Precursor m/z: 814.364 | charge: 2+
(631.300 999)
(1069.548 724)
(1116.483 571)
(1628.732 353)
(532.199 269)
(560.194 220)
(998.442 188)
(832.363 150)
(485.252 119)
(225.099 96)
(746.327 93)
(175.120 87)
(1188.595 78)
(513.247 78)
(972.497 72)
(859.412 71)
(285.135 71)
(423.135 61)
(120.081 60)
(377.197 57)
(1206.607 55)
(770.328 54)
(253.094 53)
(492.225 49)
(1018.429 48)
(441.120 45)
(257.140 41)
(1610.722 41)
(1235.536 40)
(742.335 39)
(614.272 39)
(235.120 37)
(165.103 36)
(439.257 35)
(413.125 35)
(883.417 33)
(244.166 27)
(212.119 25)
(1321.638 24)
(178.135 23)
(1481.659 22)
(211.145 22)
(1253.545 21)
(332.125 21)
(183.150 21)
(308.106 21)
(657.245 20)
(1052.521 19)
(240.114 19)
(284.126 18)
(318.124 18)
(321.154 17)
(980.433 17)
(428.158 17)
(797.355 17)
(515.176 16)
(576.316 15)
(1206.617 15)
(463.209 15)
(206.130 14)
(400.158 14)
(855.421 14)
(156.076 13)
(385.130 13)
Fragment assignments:
y1	175.120
y3	377.197
y4	492.225
y8	832.363
y10	1018.429
b4	513.247
a4	485.252
immonium F	120.081
Candidates:
1) LDFHPGEPGADDAMR (90%)
Modified residues: none
Chemical formula: C69H102N20O24S
Matched intensity: 12%
Bond coverage: 6 of 14
Protein: DUF5129 domain-containing protein (SRIMR7_04930, A0ABY3YVE8)
Neutral mass: 1626.713 Da
Order not fixed by the main ion series: L1-H4, G6-E7, P8-D11, A13-M14

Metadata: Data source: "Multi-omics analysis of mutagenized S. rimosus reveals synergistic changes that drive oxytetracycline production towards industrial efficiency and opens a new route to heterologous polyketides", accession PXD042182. Taxonomy: Streptomyces rimosus subsp. rimosus. The sample: material: cells. Digestion was done with trypsin. The instrument in this experiment was Q Exactive HF. Processing: isotope clusters collapsed and converted to charge 1; other peaks left as measured.